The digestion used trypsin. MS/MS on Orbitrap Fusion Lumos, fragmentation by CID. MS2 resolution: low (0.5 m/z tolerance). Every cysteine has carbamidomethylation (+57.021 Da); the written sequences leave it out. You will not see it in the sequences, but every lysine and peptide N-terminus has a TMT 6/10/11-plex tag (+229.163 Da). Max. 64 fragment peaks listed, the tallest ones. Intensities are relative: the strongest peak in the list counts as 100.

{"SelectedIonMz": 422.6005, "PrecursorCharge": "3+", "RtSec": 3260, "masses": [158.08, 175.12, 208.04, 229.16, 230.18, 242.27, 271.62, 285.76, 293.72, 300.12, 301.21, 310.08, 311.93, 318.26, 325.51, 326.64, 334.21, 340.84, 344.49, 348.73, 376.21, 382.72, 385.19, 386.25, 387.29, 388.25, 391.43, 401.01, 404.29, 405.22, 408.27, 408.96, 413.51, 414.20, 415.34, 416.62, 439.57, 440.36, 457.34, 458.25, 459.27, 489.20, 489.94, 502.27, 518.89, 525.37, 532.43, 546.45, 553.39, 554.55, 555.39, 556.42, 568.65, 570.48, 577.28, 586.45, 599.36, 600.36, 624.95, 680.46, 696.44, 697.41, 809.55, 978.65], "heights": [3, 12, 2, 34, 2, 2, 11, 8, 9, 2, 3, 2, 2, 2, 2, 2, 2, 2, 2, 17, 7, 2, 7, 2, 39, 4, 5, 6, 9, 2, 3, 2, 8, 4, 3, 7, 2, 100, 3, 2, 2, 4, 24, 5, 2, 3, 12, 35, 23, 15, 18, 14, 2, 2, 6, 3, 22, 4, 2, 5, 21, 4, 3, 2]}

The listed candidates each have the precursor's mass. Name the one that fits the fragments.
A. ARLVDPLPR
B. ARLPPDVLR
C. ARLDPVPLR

Answer: B
Matched b and y ions per candidate: 12 for A, 20 for B and 16 for C.

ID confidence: 0.99
Interpreted peaks: 440.36 = b6²⁺, 387.29 = y3, 546.45 = b8²⁺, 229.16 = b2²⁺, 489.94 = b7²⁺, 553.39 = b3-NH3, 599.36 = y5, 696.44 = y6, 348.73 = y6²⁺, 175.12 = y1, 285.76 = b3²⁺, 502.27 = y4, 388.25 = y3 iso1, 600.36 = y5 iso1, 697.41 = y6 iso1, 809.55 = y7, 158.08 = y1-NH3, 457.34 = b2, 301.21 = b1, 334.21 = b4²⁺, 570.48 = b3, 382.72 = b5²⁺, 978.65 = b7